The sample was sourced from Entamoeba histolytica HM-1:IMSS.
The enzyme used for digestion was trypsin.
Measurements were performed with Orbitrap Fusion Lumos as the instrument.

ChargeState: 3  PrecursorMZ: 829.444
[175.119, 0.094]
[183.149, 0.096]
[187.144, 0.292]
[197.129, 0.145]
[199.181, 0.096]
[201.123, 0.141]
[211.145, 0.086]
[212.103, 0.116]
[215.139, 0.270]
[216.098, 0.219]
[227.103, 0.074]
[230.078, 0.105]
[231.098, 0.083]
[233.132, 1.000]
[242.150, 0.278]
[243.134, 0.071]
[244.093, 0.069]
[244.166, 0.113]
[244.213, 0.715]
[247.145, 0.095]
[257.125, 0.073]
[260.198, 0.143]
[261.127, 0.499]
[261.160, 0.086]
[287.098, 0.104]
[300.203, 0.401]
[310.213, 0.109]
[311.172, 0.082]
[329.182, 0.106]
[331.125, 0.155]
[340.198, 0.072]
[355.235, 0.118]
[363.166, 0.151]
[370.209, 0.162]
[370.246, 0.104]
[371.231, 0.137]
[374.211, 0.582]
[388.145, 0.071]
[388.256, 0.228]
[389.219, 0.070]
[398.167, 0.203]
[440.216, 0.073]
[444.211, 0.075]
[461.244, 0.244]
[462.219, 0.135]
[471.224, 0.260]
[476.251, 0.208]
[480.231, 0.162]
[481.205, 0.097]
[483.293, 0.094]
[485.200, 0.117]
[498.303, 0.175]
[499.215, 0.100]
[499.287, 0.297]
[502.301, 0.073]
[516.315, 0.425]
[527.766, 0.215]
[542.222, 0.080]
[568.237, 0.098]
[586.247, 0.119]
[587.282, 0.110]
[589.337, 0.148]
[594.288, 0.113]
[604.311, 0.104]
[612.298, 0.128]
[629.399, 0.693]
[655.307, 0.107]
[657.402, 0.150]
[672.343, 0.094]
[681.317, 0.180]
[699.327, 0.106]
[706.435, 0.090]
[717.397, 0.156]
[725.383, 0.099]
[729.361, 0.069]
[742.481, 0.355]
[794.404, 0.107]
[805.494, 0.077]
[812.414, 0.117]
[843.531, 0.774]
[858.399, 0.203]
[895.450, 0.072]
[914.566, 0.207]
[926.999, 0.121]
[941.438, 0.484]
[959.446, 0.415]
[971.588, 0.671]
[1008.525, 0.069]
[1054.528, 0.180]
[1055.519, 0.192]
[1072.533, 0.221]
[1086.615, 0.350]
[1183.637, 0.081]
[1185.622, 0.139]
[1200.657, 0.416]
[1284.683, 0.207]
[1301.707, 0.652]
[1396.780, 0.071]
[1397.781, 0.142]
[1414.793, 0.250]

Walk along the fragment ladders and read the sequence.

The precursor's neutral mass is 2485.310 Da, given m/z 829.444 and charge 3+.

The y ladder begins at 19.018 (water plus a proton) and is read from the C-terminus:
y2 260.198: +241.180 = tentatively K + L/I, order unknown
y3 388.256: +128.058 = Q
y4 516.315: +128.059 = Q
y5 629.399: +113.084 = L/I
y6 742.481: +113.082 = L/I
y7 843.531: +101.050 = T
y8 914.566: +71.035 = A
y9 971.588: +57.022 = G
y10 1086.615: +115.027 = D
y11 1200.657: +114.042 = N
y12 1301.707: +101.050 = T
y13 1414.793: +113.086 = L/I
MH+ - last y ion: 1071.52 = a gap, left open

b ladder (N-terminus first), start = proton (1.007):
b2 261.127: +260.120 = tentatively L/I + M(+15.99), or P + Y, order unknown
b3 374.211: +113.084 = L/I
b4 461.244: +87.033 = S
b6 672.343: +211.099 = tentatively N + P, order unknown
b7 729.361: +57.018 = G
b8 858.399: +129.038 = E
b9 959.446: +101.047 = T
b10 1072.533: +113.087 = L/I
b11 1185.622: +113.089 = L/I

Putting the steps together: <gap 260.120>LS<gap 211.099>GETLLTNDGATLLQQ<gap 241.180>. This is not a full sequence. L is written for L/I.

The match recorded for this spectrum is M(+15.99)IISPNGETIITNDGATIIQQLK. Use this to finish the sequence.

260.120 = M(+15.99)I (calculated 260.119)
211.099 = PN (calculated 211.096)
241.180 = LK (calculated 241.179)
Whole peptide: calculated 2485.310 Da, measured 2485.310.

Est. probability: 99%
Matched peaks:
- 187.144: internal-TI-28
- 197.129: b2-64
- 201.123: internal-IS
- 212.103: internal-PN
- 215.139: internal-TI
- 216.098: internal-TN
- 230.078: internal-ND
- 231.098: internal-ET
- 233.132: a2
- 242.150: internal-IQ
- 244.093: internal-DGA
- 257.125: internal-QQ
- 260.198: y2
- 261.127: b2
- 287.098: internal-NDG
- 310.213: b3-64
- 311.172: internal-ITN-18
- 329.182: internal-ITN
- 331.125: internal-TND
- 355.235: internal-IIQ
- 370.209: internal-IQQ
- 370.246: y3-18
- 371.231: y3-17
- 374.211: b3
- 388.145: internal-TNDG
- 388.256: y3
- 398.167: internal-PNGE
- 444.211: internal-ITND
- 461.244: b4
- 483.293: internal-IIQQ
- 498.303: y4-18
- 499.215: internal-PNGET
- 499.287: y4-17
- 516.315: y4
- 612.298: internal-PNGETI
- 629.399: y5
- 655.307: b6-17
- 672.343: b6
- 729.361: b7
- 742.481: y6
- 794.404: b8-64
- 843.531: y7
- 858.399: b8
- 895.450: b9-64
- 914.566: y8
- 941.438: b9-18
- 959.446: b9
- 971.588: y9
- 1054.528: b10-18
- 1072.533: b10
- 1086.615: y10
- 1183.637: y11-17
- 1185.622: b11
- 1200.657: y11
- 1284.683: y12-17
- 1301.707: y12
- 1396.780: y13-18
- 1414.793: y13